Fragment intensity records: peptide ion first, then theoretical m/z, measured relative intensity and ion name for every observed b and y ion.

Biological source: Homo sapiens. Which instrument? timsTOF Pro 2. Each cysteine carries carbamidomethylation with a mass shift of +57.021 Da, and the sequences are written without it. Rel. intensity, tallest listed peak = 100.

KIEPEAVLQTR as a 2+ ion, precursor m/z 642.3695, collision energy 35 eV
{371.229, 52} [b3]
{404.225, 98} [y3]
{517.309, 62} [y4]
{597.324, 91} [b5]
{616.378, 59} [y5]
{687.415, 31} [y6]
{767.430, 49} [b7]
{816.457, 59} [y7]
{913.510, 100} [y8]
{1042.553, 45} [y9]
{1155.637, 51} [y10]

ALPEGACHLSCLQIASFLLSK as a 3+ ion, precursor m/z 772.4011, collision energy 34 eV
{694.413, 73} [y6]
{719.334, 73} [b13 2+]
{765.451, 85} [y7]
{836.372, 68} [b8]
{878.535, 30} [y8]
{888.960, 100} [y15 2+]
{928.445, 84} [b17 2+]
{949.456, 45} [b9]
{952.990, 58} [y17 2+]
{1006.593, 25} [y9]
{1017.511, 67} [y18 2+]
{1066.037, 58} [y19 2+]
{1119.677, 42} [y10]
{1196.519, 12} [b11]

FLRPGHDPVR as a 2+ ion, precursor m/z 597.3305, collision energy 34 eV
{371.240, 100} [y3]
{417.261, 51} [b3]
{571.335, 68} [b5]
{708.394, 28} [b6]
{777.400, 33} [y7]
{823.421, 95} [b7]

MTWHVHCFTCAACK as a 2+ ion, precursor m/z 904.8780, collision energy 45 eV
{378.181, 82} [y3]
{419.175, 65} [b3]
{449.218, 100} [y4]
{556.234, 24} [b4]
{609.248, 59} [y5]
{655.302, 40} [b5]
{710.296, 35} [y6]
{792.361, 58} [b6]
{952.392, 46} [b7]
{1017.395, 44} [y8]
{1253.522, 67} [y10]
{1360.538, 7} [b10]

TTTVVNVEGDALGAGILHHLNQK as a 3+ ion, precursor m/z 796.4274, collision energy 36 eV
{389.214, 44} [y3]
{403.219, 80} [b4]
{502.287, 77} [b5]
{502.298, 91} [y4]
{565.825, 71} [y10 2+]
{594.336, 73} [y11 2+]
{616.330, 71} [b6]
{639.357, 67} [y5]
{650.878, 39} [y12 2+]
{686.396, 76} [y13 2+]
{715.398, 35} [b7]
{772.421, 64} [y15 2+]
{776.416, 32} [y6]
{836.942, 100} [y16 2+]
{886.476, 52} [y17 2+]
{889.500, 65} [y7]
{943.492, 73} [b19 2+]
{943.498, 83} [y18 2+]
{993.032, 92} [y19 2+]
{1042.566, 50} [y20 2+]
{1057.055, 58} [b21 2+]
{1093.090, 27} [y21 2+]
{1121.085, 43} [b22 2+]
{1187.664, 99} [y11]
{1300.748, 73} [y12]
{1543.834, 20} [y15]